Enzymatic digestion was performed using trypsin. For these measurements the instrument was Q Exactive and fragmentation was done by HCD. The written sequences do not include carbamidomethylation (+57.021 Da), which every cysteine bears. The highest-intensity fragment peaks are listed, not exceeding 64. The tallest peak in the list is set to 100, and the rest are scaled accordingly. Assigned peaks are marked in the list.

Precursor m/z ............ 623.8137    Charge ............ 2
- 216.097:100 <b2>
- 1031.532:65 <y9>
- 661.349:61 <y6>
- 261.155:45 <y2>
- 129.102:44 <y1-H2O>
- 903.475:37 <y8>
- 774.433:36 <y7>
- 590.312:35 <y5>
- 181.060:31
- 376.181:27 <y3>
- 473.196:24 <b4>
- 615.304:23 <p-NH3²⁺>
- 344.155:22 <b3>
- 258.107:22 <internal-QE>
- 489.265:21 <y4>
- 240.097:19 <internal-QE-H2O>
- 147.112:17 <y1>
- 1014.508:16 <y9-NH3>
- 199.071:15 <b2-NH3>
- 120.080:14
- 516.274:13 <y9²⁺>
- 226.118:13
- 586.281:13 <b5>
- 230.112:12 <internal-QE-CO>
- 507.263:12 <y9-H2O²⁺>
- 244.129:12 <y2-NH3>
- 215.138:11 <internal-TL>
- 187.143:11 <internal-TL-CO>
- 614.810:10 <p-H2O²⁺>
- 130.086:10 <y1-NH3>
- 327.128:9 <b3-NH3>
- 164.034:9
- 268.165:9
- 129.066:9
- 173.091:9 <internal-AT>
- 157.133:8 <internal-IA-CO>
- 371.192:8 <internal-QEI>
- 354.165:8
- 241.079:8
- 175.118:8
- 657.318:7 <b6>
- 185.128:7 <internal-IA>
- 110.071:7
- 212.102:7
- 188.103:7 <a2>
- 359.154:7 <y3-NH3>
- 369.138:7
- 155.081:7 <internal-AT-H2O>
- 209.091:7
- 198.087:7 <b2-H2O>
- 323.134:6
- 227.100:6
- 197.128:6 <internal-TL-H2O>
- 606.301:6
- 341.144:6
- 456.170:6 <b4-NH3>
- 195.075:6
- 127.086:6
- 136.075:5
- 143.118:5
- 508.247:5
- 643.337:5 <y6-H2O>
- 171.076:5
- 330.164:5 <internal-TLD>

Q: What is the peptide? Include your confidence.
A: SQQEIATLDNK (0.99)

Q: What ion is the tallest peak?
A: m/z 216.097 is labelled b2, which refers to the first 2 residues (SQ), charge 1+.

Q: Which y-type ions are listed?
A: y1, y2, y3, y4, y5, y6, y7, y8 and y9.

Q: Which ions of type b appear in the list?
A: b2, b3, b4, b5 and b6.